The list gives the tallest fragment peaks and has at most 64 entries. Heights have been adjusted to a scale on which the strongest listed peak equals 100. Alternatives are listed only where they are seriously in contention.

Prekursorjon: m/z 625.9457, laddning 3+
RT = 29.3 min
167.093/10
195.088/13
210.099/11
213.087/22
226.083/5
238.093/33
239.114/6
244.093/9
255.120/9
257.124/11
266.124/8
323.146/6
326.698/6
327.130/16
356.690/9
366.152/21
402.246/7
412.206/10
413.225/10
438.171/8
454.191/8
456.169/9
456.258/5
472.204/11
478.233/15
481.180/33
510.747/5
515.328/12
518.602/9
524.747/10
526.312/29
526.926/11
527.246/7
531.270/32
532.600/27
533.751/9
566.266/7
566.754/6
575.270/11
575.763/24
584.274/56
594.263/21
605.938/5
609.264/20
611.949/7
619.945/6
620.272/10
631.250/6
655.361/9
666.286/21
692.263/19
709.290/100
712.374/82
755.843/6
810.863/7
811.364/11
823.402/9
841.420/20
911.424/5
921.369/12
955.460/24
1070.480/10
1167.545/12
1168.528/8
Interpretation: [+43.0058]-GHQDLDPDNEGELRHT [99%]
Formula: C75H114N26O31
Mass error: +0.5 ppm
Bonds covered: 12 of 15
Taxon: Homo sapiens
Peak labels: 257.124 y2; 413.225 y3; 526.312 y4; 712.374 y6; 356.690 y6 2+; 841.420 y7; 955.460 y8; 478.233 y8 2+; 1070.480 y9; 1167.545 y10; 584.274 y10 2+; 755.843 y13 2+; 238.093 b2; 366.152 b3; 481.180 b4; 594.263 b5; 709.290 b6; 921.369 b8; 239.114 y2-H2O; 823.402 y7-H2O; 412.206 y7-H2O 2+; 575.270 y10-H2O 2+; 575.763 y10-NH3 2+; 810.863 y14-H2O 2+; 811.364 y14-NH3 2+; 692.263 b6-NH3; 210.099 a2; 566.266 a5; 619.945 precursor-H2O 3+; 620.272 precursor-NH3 3+; 213.087 internal DP; 244.093 internal QD; 266.124 internal HQ; 327.130 internal PDN; 456.258 internal GELR; 472.204 internal QDLD

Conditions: The origin of the sample is Homo sapiens. Method used for fragmentation: HCD.